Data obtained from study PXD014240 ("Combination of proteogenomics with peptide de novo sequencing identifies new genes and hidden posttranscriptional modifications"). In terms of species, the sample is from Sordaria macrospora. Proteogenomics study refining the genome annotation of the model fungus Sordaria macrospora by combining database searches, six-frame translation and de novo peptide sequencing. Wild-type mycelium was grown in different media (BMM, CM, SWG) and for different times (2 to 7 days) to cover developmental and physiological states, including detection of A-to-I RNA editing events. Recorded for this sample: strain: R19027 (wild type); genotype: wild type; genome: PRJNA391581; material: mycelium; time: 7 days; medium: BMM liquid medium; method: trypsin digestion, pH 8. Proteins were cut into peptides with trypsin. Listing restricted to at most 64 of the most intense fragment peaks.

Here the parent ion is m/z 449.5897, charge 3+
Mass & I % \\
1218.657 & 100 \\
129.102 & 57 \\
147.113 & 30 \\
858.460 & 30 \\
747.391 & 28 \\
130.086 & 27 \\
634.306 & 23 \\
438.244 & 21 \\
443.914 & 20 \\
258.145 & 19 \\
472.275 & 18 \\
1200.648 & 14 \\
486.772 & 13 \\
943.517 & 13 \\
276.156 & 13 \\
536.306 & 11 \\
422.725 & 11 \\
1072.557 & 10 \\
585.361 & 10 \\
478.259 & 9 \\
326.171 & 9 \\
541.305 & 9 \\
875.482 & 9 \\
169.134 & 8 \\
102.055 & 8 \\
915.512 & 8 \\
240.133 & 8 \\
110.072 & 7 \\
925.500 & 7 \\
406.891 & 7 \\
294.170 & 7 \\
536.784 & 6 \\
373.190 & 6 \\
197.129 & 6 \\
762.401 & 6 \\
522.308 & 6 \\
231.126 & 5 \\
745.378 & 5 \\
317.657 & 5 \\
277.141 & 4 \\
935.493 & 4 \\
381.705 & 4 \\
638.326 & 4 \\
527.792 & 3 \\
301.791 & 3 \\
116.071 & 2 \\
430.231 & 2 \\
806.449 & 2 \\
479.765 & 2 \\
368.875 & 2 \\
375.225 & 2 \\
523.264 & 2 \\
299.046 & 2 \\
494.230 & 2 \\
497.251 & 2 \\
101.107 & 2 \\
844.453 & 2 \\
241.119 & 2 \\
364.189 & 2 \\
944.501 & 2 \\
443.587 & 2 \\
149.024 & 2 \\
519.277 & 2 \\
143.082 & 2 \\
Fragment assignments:
ion	m/z
y1	147.11
y2	276.16
y3	375.23
y4	472.28
y5	585.36
y8	925.50
y9^2	541.31
y10	1218.66
y10^3	406.89
b6	762.40
b6^2	381.71
b7	875.48
b7^2	438.24
b8^2	486.77
b9^2	536.31
b10	1200.65
y1-18	129.10
y1-17	130.09
y2-18	258.15
b6-17	745.38
b6-17^2	373.19
b7-17	858.46
b8-17^2	478.26
b9-17^2	527.79
a1	101.11
precursor-18^3	443.59
precursor-17^3	443.91
int PV-28	169.13
int PV	197.13
int HR	294.17
int DLP	326.17
int RPQD	497.25
int HRPQ	519.28
immonium E	102.06
immonium H	110.07
Peptide candidates:
1. KHRPQDLPVEK 99%
Modified residues: none; Formula: C59H99N19O17; Calculated mass: 1345.7466 Da; Error: +0.5 ppm; Bonds covered: 8 of 10; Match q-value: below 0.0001; Source protein: chitinase (SMACR_06074, A0A8S8ZG41); Precursor neutral mass: 1345.747 Da; Order not shown by the fragments: P4-D6